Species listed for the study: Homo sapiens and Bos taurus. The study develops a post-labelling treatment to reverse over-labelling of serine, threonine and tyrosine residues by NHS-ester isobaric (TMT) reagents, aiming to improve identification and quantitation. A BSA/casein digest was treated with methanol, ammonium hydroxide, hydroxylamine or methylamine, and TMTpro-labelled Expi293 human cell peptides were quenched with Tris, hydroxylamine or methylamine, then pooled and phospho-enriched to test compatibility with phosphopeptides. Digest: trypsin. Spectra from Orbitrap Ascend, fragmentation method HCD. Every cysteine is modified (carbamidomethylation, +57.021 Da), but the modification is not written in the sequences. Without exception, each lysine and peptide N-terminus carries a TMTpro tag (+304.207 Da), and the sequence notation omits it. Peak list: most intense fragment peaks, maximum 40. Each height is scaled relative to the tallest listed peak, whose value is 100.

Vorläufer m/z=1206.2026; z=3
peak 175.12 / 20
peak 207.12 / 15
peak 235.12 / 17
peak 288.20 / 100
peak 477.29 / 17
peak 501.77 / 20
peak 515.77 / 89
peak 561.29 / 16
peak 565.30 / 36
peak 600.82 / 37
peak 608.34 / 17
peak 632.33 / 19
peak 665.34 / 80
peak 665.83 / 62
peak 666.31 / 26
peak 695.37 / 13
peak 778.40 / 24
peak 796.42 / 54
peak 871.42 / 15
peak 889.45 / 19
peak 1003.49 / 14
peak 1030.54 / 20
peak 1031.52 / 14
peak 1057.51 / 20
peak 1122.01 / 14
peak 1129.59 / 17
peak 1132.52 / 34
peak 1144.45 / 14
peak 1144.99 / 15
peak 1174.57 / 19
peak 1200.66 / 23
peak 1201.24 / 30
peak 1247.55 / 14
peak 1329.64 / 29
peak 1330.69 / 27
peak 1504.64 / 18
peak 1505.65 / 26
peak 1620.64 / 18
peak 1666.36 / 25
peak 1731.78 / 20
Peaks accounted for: 175.12 = y1+; 288.20 = y2+; 561.29 = y5+; 632.33 = y6+; 889.45 = y9+; 1003.49 = y10+; 1132.52 = y11+; 1247.55 = y12+; 1504.64 = y14+; 477.29 = b2+; 608.34 = b3+; 695.37 = b4+; 796.42 = b5+; 1030.54 = b7+; 515.77 = b7++; 1129.59 = b8+; 565.30 = b8++; 600.82 = b9++; 665.34 = b10++; 871.42 = y9-H2O+; 778.40 = b5-H2O+; 207.12 = internal PH-CO; 235.12 = internal PH; 1505.65 = y14+ isotope
Candidate: TAMSTPHVAEPAENEQDEQDENGAEASADLR (99%)
Modified residues: only the fixed ones; Molecular formula: C140[13C]7H231N41[15N]2O61S; Monoisotopic mass: 3615.6192 Da; Intensity explained: 66%; Bond coverage: 17 of 30; Organism: Homo sapiens; Order not shown by the fragments: T1-A2, P6-H7, P11-D17, E18-Q19, G23-E25, S27-D29